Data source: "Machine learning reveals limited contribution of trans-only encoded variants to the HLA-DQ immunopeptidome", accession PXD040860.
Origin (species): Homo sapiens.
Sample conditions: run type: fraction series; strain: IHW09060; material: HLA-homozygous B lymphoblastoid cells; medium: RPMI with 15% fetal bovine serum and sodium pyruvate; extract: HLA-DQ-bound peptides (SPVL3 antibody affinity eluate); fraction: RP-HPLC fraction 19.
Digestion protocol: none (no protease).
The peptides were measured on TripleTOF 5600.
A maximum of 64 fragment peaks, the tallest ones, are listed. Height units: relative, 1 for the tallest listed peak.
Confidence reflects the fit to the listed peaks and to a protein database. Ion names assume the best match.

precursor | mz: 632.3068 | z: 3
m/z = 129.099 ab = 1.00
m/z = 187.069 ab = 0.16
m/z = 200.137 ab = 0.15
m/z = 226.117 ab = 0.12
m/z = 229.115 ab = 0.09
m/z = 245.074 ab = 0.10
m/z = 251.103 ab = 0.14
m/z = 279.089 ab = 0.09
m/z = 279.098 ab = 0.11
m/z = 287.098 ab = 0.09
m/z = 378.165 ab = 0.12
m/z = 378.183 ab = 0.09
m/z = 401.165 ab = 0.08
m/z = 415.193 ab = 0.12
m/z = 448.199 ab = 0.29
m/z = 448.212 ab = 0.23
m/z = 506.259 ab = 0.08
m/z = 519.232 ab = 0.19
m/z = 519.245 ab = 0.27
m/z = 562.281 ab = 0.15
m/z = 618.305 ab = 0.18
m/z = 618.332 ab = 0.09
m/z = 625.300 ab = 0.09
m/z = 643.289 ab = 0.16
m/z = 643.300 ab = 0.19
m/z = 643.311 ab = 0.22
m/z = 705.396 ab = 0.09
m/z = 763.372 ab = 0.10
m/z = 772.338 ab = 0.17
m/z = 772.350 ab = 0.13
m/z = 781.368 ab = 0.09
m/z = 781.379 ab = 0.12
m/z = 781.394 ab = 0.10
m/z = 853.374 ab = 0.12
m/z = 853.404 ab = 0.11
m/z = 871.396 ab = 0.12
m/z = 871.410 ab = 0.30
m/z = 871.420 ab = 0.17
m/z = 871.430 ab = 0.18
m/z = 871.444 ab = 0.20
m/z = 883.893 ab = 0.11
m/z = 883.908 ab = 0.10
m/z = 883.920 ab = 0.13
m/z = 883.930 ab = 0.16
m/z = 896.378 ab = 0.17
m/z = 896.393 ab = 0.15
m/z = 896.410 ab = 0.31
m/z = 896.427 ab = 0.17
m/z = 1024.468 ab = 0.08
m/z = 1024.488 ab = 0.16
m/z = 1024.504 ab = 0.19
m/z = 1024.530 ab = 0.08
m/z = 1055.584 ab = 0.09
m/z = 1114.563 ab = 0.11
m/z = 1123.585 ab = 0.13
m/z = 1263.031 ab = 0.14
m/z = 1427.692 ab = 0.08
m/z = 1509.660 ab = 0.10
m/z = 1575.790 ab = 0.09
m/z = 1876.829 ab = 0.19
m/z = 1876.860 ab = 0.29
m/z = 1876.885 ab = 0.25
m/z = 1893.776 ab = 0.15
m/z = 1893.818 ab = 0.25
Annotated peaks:
- 226.117: b2-NH3
- 245.074: y2-H2O
- 287.098: int NGD
- 378.165: b7-NH3 2+
- 401.165: int GDLD
- 415.193: b4
- 448.199: y4
- 506.259: int VKDY
- 519.245: y5
- 562.281: y10 2+
- 618.305: y6
- 625.300: b6-H2O
- 643.300: b6
- 763.372: y7-H2O
- 772.350: b7
- 781.368: y7
- 853.404: b8-H2O
- 871.420: b8
- 883.908: y16 2+
- 896.393: y8
- 1024.488: y9
- 1114.563: b10
- 1123.585: y10
- 1575.790: b14
Proposed peptides: {"KNGDLDEVKDYVAKGED": "99%"}
Modified residues: none | Calculated monoisotopic mass: 1893.8956 Da | Share of listed intensity explained: 31% | Bond coverage: 11 of 16 | Order not fixed by the main ion series: N2-D4, L5-D6, G15-D17